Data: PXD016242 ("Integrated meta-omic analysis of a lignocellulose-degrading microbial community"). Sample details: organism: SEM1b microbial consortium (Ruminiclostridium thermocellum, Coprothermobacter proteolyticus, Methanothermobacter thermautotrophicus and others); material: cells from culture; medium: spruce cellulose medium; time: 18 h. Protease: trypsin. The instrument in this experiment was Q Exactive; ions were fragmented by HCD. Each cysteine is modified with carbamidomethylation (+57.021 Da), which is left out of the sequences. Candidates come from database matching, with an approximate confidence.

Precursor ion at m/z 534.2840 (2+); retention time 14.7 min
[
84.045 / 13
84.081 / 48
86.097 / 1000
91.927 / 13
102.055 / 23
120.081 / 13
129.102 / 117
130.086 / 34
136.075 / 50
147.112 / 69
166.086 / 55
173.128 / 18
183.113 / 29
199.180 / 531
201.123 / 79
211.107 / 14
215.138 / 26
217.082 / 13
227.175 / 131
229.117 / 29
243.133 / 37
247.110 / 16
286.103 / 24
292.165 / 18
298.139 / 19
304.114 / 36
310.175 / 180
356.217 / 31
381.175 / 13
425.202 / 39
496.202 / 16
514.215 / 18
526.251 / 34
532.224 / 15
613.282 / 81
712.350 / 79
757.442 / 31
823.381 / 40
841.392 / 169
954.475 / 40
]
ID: IIEVSTDYK 99%
Elemental formula: C48H78N10O17
Monoisotopic mass: 1066.5546 Da
Error: -1.1 ppm
Matched intensity: 93%
Bonds covered: 8 of 8
Protein: Stage 0 sporulation protein A homolog (Cthe_0725, A3DDD1)
Residues: 5-13
Species: Acetivibrio thermocellus
Peak identities:
147.112 y1+
310.175 y2+
425.202 y3+
526.251 y4+
613.282 y5+
712.350 y6+
841.392 y7+
954.475 y8+
227.175 b2+
356.217 b3+
129.102 y1-H2O+
130.086 y1-NH3+
292.165 y2-H2O+
298.139 y5-H2O++
823.381 y7-H2O+
199.180 a2+
201.123 internal EV-CO
211.107 internal EV-H2O
215.138 internal IE-CO
217.082 internal TD
229.117 internal EV
243.133 internal IE
286.103 internal STD-H2O
304.114 internal STD
84.045 imm E-H2O
84.081 imm K-NH3
86.097 imm L/I
102.055 imm E
136.075 imm Y